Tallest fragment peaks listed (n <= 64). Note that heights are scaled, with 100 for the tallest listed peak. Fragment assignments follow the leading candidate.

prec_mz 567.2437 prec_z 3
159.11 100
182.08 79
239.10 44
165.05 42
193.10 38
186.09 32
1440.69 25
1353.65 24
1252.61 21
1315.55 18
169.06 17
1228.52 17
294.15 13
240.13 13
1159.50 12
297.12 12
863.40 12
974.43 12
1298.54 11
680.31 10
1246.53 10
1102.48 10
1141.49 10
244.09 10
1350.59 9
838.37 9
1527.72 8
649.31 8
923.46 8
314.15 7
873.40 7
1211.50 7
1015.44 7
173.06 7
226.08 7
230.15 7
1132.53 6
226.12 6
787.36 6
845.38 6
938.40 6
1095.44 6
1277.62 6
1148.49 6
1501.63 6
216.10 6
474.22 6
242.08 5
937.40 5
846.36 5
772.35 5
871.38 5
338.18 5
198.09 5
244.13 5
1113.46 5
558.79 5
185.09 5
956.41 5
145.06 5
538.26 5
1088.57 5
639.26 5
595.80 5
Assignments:
  182.08 y1 +Y
  239.10 y2 +G
  186.09 b2 +GQ
  314.15 b3 +Q
  787.36 b8
  1015.44 b10 +NN
  1102.48 b11 +S
  1159.50 b12 +G
  1246.53 b13 +S
  169.06 b2-NH3
  297.12 b3-NH3
  1141.49 b12-H2O
  1228.52 b13-H2O
  1315.55 b14-H2O
  1501.63 b16-NH3
Assignment: GQQGAAHHNNSGSSQGY, probability 0.99
Elemental formula: C67H98N26O27 | Calculated mass: 1698.7095 Da | Intensity explained: 35% | Cleavages seen: 9 of 16 | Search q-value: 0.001 | Protein: RRM domain-containing protein (sqd-1, Q4W5P0) | Observed mass: 1698.709 Da | Order not shown by the fragments: G1-Q2, G4-H8, S14-Q15

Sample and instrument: The material is from Caenorhabditis elegans. Meiotic nuclei isolated from young adults; anti-HA immunoprecipitation of SYP-4::HA, SDS-PAGE, in-gel trypsin or chymotrypsin digestion; nanoLC C18 (HSS T3) coupled to Orbitrap Fusion Lumos, positive mode, data-dependent MS/MS; Mascot search with phospho (STY). Recorded for this sample: strain: syp-4::ha(ie29); gfp::cosa-1(meIs8); genotype: HA-tagged SYP-4, GFP-tagged COSA-1; material: meiotic nuclei from germline; time: young adult (48 hours after L1); medium: peptone-enriched nematode growth medium with E. coli OP50; treatment: bait: anti-HA antibody (SYP-4::HA); extract: anti-HA immunoprecipitation, in-gel digestion. The digesting enzyme was chymotrypsin.